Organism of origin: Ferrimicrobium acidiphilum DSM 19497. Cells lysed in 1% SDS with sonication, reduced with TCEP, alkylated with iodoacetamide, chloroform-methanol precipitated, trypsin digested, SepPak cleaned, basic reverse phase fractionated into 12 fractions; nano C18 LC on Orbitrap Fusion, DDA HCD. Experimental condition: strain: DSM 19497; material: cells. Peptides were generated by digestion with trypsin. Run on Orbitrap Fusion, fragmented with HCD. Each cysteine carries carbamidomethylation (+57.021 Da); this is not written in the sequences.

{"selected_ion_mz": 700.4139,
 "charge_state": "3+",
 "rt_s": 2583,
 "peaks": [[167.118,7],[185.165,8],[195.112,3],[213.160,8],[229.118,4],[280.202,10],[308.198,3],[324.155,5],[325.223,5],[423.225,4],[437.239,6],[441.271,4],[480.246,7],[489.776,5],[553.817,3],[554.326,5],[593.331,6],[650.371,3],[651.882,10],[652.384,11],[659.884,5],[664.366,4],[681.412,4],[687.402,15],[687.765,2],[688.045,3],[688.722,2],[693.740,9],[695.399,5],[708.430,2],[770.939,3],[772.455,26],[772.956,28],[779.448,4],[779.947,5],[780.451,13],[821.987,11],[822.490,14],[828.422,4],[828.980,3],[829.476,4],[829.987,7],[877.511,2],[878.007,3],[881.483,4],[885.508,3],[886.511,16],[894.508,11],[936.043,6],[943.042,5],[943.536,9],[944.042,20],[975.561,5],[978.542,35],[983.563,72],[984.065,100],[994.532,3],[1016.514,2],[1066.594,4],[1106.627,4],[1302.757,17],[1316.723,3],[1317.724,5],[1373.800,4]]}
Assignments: nothing assigned
Possible identities: no peptide assigned
Measured neutral mass: 2098.220 Da